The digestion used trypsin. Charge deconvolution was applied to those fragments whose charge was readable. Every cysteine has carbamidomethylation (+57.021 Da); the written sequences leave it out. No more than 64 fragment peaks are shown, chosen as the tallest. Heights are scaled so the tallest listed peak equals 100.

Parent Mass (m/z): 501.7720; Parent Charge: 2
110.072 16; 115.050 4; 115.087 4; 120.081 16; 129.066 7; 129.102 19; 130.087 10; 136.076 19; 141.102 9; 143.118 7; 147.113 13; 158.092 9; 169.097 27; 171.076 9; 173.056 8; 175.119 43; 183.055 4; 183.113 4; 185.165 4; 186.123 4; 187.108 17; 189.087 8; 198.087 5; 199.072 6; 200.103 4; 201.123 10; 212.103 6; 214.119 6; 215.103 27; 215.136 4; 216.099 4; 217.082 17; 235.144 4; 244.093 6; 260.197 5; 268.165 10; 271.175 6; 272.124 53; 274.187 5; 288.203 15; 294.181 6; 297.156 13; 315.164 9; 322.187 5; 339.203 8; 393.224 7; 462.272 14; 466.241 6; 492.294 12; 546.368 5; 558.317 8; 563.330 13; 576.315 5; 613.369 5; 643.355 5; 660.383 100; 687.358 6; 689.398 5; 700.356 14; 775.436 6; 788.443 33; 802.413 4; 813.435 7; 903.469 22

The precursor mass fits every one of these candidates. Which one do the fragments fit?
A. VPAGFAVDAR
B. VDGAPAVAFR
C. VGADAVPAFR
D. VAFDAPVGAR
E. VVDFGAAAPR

VDGAPAVAFR, listed as B. b and y ion matches: 3 for A, 10 for B, 5 for C, 3 for D and 2 for E.

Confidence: 99%
Matched peaks:
F immonium	120.081
internal-GA	129.066
internal-AP-CO	141.102
y1-NH3	158.092
internal-AP	169.097
internal-DG	173.056
y1	175.119
a2	187.108
b2	215.103
internal-DGA	244.093
internal-PAV	268.165
b3	272.124
internal-GAPA	297.156
y2	322.187
internal-APAV	339.203
y3	393.224
y4	492.294
y5	563.330
y6-NH3	643.355
y6	660.383
y8	788.443
y9	903.469